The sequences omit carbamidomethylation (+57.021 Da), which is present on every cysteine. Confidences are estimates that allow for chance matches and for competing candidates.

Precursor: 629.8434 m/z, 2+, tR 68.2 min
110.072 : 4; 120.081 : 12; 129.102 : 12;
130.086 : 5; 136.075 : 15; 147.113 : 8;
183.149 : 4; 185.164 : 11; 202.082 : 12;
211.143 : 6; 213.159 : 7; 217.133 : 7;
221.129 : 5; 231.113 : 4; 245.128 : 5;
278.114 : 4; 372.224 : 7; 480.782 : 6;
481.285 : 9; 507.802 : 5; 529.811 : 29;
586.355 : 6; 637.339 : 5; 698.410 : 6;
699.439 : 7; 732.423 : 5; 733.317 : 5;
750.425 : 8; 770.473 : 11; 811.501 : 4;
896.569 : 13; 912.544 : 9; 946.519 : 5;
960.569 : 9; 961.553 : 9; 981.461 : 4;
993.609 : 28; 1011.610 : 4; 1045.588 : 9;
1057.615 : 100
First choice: SNPPLLIM[+15.9949]MVK, probability 50% or SNPPLLIMM[+15.9949]VK, probability 40%
The site of the modification is ambiguous.
Assigned peaks for the first candidate:
147.113,y(1)
637.339,y(5)
750.425,y(6)
960.569,y(8)
480.782,y(8)^2
1057.615,y(9)
202.082,b(2)
129.102,y(1)-H2O
130.086,y(1)-NH3
896.569,y(8)-CH4SO
993.609,y(9)-CH4SO

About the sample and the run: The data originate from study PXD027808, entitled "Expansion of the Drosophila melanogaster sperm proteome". Species of origin: Drosophila melanogaster. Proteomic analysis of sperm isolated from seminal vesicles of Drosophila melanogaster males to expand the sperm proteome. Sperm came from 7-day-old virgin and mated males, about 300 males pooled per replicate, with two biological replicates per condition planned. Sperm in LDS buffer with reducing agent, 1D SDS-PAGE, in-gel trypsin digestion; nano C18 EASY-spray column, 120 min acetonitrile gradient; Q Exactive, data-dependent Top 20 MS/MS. Sample conditions: strain: w1118; material: sperm from seminal vesicles; time: 7 days old; medium: cornmeal medium. The digesting enzyme was trypsin. The measurements were made on Q Exactive.